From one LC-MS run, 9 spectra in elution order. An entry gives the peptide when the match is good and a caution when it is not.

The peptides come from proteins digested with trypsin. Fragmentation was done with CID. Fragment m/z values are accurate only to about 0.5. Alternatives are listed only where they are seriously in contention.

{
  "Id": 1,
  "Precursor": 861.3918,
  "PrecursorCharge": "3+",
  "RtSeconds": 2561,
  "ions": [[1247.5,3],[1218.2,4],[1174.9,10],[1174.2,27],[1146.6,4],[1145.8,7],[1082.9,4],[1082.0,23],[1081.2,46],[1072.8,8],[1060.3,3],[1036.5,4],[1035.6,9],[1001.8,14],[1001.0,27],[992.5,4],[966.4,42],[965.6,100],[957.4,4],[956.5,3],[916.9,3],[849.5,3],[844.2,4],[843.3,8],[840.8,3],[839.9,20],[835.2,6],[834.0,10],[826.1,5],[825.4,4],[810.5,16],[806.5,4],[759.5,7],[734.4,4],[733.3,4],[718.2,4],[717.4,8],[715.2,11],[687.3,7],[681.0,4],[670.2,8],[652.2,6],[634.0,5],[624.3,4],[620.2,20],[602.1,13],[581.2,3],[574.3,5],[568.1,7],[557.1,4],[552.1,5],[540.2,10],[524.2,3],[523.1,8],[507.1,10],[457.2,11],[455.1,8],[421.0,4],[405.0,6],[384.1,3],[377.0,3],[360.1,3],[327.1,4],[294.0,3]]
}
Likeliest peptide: M[+15.9949]SGEC[+57.0215]APNVSVSVSTSHTTISGGGSR at M+1
Estimated probability: 40%
What each peak is: y20^2 = 965.6 | y22^2 = 1081.2 | y24^2 = 1174.2 | y21^2 = 1001.0 | y17^2 = 810.5 | y23^2 = 1145.8 | b6 = 652.2 | y8 = 734.4 | b4 = 421.0 | b5 = 581.2 | y19^2 = 916.9 | y13 = 1247.5

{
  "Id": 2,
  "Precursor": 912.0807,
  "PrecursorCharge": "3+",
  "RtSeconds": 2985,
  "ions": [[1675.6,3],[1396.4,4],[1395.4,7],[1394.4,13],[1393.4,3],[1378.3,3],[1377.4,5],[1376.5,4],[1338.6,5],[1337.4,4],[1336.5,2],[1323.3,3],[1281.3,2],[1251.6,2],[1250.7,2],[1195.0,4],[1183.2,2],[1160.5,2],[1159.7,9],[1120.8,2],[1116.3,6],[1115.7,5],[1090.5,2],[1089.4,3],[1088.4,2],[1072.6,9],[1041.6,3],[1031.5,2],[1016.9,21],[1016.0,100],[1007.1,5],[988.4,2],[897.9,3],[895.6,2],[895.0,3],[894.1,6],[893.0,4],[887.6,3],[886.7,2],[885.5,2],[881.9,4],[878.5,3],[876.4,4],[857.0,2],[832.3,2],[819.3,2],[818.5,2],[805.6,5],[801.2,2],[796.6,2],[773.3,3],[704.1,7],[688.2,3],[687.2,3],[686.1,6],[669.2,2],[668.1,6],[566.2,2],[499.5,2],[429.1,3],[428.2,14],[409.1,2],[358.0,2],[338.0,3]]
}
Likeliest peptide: SEEASSLPN[+0.9840]GDVAGEAEGAAEGTEKAEK
Estimated probability: 65%
What each peak is: y21^2 = 1016.0 | y24^2 = 1159.7 | y22^2 or y11-H2O = 1072.6 | b7 = 704.1 | b8 = 801.2 | b11 = 1088.4

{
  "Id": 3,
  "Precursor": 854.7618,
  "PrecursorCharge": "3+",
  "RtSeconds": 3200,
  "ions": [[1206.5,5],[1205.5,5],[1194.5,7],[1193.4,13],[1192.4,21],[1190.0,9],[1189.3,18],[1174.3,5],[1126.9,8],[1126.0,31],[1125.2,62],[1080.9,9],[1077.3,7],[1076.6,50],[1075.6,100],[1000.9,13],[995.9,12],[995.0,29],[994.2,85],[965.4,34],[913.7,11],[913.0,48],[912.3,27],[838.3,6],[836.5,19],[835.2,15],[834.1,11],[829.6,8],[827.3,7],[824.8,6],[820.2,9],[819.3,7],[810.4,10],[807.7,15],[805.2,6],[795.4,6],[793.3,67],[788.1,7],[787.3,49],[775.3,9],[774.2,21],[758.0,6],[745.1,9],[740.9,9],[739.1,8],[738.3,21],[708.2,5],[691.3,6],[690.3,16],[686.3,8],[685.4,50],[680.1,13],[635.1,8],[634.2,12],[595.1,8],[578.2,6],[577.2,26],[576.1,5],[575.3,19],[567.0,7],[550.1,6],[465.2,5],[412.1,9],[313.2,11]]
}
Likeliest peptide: AIQVYYNPDQPPKPGMIDSATQK at M+1
Estimated probability: 85%
Monoisotopic mass: 2560.2632 Da
What each peak is: y19^2 = 1075.6 | y18^2 = 994.2 | y21^3 = 793.3 | y20^2 = 1125.2 | y13^2 = 685.4 | y17^2 = 912.3 | b6 = 738.3 | b10 = 1192.4 | b5 = 575.3 | y21^2 = 1189.3 | b15^2 or b7-NH3 = 835.2 | b10+i = 1193.4 | b3 = 313.2 | b4 = 412.1 | b6+i = 739.1 | b13^2 = 758.0 | b5+i = 576.1

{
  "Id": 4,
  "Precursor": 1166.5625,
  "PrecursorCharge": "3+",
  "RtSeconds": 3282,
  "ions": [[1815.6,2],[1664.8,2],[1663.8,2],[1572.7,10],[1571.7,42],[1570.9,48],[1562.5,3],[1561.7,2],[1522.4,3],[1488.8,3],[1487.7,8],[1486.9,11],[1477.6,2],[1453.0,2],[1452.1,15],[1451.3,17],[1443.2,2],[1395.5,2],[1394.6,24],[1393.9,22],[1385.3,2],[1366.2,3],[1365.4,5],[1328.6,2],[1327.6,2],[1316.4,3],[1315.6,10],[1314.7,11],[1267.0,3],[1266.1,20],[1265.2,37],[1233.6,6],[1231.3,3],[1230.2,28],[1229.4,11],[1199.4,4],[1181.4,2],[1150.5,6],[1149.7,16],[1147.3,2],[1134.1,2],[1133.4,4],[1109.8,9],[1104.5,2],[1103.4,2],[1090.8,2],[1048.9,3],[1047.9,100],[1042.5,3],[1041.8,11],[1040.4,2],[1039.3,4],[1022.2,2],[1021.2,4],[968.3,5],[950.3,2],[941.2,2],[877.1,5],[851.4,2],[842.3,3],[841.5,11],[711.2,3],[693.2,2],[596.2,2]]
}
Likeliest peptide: VAGEPAADGTVAC[+57.0215]PC[+57.0215]C[+57.0215]QAPTRPQALSTNLQLSR at M+1
Estimated probability: 90%
Monoisotopic mass: 3495.6657 Da
What each peak is: y29^3 = 1047.9 | y29^2 = 1570.9 | y22^2 = 1265.2 | y25^2 = 1393.9 | y26^2 = 1451.3 | y20^2 = 1149.7 | y21^2 = 1229.4 | y15^2 or a10 = 841.5 | y23^2 = 1314.7 | y27^2 = 1486.9 | y31^3 = 1109.8 | b24^2 = 1233.6 | y24^2 = 1365.4 | b13 = 1199.4 | y18^2 = 1021.2 | y28^2 = 1522.4 | b8 = 711.2 | y17^2 = 941.2 | b18 = 1815.6 | y12 = 1327.6 | y12+i = 1328.6

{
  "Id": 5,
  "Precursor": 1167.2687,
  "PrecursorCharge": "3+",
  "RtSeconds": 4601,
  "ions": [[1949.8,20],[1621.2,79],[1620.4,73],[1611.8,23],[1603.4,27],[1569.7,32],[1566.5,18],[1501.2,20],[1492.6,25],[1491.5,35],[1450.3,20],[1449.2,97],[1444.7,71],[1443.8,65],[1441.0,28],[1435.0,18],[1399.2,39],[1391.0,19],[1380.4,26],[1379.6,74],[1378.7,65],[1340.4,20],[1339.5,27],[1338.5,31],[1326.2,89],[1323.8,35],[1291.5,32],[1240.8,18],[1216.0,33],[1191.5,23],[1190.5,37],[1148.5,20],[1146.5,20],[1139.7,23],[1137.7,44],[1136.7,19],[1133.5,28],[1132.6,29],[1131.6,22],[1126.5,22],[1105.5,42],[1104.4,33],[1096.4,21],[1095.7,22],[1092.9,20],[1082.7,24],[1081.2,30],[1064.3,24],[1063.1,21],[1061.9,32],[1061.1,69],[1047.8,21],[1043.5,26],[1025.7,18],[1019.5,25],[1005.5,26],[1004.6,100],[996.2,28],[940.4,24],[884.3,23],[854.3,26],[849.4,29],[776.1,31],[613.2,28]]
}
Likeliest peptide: SFQHLLQTLNRPDSELQLSTGNGLFVNNDLK at M+1
Estimated probability: 90%
Monoisotopic mass: 3497.7903 Da
What each peak is: b17^2 = 1004.6 | b26^2 = 1449.2 | b29^2 = 1620.4 | b18^2 = 1061.1 | y13 = 1378.7 | y26^2 = 1443.8 | b25^2 = 1399.2 | y11 = 1190.5 | y14 = 1491.5 | b19^2 = 1104.4 | y22^2 = 1216.0 | y12 = 1291.5 | b13^2 = 776.1 | b11 = 1338.5 | y20^2 = 1081.2 | y7 = 849.4 | b5 = 613.2 | b11+i = 1339.5 | b7 = 854.3 | y14+i = 1492.6 | y9 = 1019.5 | b16^2 = 940.4 | y11+i = 1191.5 | b24^3 or b15^2 = 884.3 | b19-H2O^2 = 1095.7 | b20-NH3^2 or b20-H2O^2 = 1146.5 | b22^2 = 1240.8

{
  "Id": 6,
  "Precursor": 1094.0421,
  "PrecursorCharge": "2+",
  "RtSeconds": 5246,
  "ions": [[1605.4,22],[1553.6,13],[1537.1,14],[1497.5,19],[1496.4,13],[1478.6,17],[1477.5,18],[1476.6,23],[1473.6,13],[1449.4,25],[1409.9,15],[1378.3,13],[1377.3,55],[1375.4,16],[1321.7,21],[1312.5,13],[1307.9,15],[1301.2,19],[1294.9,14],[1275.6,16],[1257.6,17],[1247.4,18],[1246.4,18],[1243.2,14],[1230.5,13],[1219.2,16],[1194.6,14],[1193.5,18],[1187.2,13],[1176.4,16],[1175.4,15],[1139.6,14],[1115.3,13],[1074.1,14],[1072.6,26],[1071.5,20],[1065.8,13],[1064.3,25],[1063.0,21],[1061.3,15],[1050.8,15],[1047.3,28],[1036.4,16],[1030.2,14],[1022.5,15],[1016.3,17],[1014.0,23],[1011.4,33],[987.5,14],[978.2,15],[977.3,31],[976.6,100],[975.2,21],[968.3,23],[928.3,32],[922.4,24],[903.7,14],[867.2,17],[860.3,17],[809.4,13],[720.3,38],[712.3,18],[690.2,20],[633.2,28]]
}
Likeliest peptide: ILQNIQVFDFTFSPEEMK at M+1
Estimated probability: 70%
What each peak is: y11 = 1377.3 | y6 = 720.3 | y5 = 633.2 | y8 = 968.3 | y12 = 1476.6 | b9 = 1071.5 | y12+i = 1477.5 | y7 = 867.2 | y11+i = 1378.3 | y10 = 1230.5 | b7 = 809.4 | y9 = 1115.3

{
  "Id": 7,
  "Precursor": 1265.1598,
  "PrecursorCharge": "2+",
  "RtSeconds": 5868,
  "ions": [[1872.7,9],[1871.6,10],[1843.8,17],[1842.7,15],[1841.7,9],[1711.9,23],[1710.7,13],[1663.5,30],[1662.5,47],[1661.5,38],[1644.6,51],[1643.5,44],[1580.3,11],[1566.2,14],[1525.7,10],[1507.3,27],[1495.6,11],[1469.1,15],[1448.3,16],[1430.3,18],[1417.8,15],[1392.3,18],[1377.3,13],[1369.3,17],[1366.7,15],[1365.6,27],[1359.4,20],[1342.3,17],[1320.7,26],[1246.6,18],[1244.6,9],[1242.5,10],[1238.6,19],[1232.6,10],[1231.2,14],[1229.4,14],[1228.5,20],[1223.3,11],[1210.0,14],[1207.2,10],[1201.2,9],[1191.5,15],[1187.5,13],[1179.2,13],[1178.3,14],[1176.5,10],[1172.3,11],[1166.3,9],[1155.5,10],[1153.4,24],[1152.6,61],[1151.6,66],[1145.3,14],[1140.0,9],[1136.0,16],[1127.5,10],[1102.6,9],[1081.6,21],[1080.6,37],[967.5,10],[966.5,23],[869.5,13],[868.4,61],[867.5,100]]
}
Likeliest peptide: EELDSLMTDETIANVPILILGN[+0.9840]K
Estimated probability: 40%
Could also be: EELDSLMTDETIANVPILILGNK at M+1 (confidence 25%); EELDSLMTDETIAN[+0.9840]VPILILGNK (confidence 20%)
What each peak is (best match): y11 = 1152.6 | b15+i = 1662.5 | b15 = 1661.5 | y16 = 1711.9 | y10 = 1081.6 | b10-H2O = 1145.3

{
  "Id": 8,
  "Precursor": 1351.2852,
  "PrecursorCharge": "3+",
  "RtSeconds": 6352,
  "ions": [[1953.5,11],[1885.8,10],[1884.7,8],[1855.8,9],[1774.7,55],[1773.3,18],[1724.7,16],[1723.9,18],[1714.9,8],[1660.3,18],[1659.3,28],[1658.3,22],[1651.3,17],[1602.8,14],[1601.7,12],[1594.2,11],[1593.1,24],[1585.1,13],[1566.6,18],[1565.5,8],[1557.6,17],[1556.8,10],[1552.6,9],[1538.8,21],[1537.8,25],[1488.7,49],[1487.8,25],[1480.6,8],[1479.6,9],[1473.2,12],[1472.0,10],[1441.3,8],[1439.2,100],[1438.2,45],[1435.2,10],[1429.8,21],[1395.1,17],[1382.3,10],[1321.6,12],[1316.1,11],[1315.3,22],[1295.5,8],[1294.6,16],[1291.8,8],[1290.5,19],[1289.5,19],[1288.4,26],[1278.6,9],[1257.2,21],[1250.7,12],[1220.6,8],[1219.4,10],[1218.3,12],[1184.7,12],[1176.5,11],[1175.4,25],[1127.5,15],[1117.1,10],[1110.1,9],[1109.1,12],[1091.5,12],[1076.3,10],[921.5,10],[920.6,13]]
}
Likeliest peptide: GILGYTEDQVVSC[+57.0215]DFNSNSHSSTFDAGAGIALN[+0.9840]DNFVK at M+1
Estimated probability: 55%
Could also be: GILGYTEDQVVSC[+57.0215]DFNSN[+0.9840]SHSSTFDAGAGIALN[+0.9840]DNFVK (confidence 10%); GILGYTEDQVVSC[+57.0215]DFNSN[+0.9840]SHSSTFDAGAGIALNDN[+0.9840]FVK (confidence 10%)
What each peak is (best match): y33^2 = 1774.7 | y27^2 = 1438.2 | y31^2 = 1659.3 | y29^2 = 1537.8 | b11 = 1175.4 | y13 = 1290.5 | y32^2 = 1723.9 | y26^2 = 1395.1 | y10 = 1091.5 | b11+i = 1176.5 | b30-H2O^2 = 1556.8 | b10 = 1076.3 | y15 = 1552.6 | y34^2 = 1855.8 | y35^2 = 1884.7 | b30^2 = 1565.5

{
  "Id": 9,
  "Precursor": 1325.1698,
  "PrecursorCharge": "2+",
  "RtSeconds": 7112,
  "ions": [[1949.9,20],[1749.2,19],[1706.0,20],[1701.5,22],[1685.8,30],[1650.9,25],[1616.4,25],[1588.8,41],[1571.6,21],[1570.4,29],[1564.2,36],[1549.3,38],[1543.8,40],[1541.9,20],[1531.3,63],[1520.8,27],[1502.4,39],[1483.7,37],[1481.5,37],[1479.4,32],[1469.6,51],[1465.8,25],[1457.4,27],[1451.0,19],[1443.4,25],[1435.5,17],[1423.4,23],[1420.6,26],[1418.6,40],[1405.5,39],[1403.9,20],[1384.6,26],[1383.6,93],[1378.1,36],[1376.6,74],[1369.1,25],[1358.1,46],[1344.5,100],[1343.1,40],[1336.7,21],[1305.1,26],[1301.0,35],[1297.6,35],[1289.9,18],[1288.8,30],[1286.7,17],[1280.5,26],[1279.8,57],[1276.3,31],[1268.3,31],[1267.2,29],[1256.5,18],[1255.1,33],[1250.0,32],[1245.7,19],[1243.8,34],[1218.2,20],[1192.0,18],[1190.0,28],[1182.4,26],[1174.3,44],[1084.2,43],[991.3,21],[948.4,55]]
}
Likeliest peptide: DNDFLGLSADELIAIISSDGLNVEK at M+1
Estimated probability: 25%
Could also be: DN[+0.9840]DFLGLSADELIAIISSDGLNVEK (confidence 20%)
What each peak is (best match): y9 = 948.4 | y24^2 = 1267.2 | y12 = 1245.7